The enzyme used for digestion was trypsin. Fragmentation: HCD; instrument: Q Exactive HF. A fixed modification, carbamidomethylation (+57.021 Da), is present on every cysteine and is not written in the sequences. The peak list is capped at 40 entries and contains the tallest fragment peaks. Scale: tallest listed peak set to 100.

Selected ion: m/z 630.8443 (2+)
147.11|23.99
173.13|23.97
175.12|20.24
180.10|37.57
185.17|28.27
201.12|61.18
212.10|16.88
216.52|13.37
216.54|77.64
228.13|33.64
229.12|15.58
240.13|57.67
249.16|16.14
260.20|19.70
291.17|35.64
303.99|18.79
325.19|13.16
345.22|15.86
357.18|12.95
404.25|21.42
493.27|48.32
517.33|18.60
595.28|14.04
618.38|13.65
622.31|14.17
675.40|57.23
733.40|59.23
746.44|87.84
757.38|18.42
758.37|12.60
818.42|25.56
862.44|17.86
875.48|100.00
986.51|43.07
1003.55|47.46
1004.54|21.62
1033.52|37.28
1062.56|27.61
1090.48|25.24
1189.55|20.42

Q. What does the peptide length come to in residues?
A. Residues: 13.

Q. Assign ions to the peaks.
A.
y1 +K 147.11
y3 +GS 291.17
y4 +L 404.25
y5 +L 517.33
y6 +T 618.38
y7 +G 675.40
y8 +A 746.44
y9 +E 875.48
y10 +Q 1003.55
y10-NH3 986.51
y10-H2O^2 493.27
b3-H2O 240.13
int TV-CO 173.13
int TV 201.12
int VQ 228.13
int VQE 357.18

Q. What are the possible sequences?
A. GTVQEAGTLLGSK - 99%
Likely co-fragmented peptide: AQSLEPYGAGLR, 2+, precursor 631.33. Ions: y1 175.12, y3 345.22, y7 733.40, y8 862.44, y10 1062.56